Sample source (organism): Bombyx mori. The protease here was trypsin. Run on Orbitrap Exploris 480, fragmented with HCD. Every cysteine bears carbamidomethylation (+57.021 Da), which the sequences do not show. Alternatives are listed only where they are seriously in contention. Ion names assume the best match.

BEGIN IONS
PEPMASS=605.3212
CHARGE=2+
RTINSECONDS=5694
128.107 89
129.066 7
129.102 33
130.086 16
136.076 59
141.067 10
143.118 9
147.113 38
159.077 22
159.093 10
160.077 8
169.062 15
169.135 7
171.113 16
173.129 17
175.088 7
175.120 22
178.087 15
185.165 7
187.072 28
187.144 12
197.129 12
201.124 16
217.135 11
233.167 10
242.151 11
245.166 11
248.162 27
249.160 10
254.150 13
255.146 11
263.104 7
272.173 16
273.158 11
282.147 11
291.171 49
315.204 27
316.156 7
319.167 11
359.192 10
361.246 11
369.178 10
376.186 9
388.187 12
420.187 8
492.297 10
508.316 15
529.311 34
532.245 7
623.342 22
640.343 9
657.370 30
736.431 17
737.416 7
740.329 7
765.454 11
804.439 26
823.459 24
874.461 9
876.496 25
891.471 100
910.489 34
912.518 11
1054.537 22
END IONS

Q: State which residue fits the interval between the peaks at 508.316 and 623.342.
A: Gap 115.026: aspartate (D), residue mass 115.027.

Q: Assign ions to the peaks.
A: y1 +K at 147.113, y2 +T at 248.162, y3 +L at 361.246, y4 +F at 508.316, y5 +D at 623.342, y6 +I at 736.431, y7 +S at 823.459, y8 +S at 910.489, b2 +EG at 187.072, y1-H2O at 129.102, y1-NH3 at 130.086, b2-H2O at 169.062, b3-H2O at 282.147, b4-H2O at 369.178, a2 at 159.077, int. IDF at 376.186

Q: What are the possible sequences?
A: EGLSSIDFLTK (0.99)

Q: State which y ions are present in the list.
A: y1, y2, y3, y4, y5, y6, y7 and y8.

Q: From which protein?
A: FGGY carbohydrate kinase domain-containing protein (A0A8R2ANS7), residues 367 to 377 (shared; other genes: 1).

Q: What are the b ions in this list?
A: b2.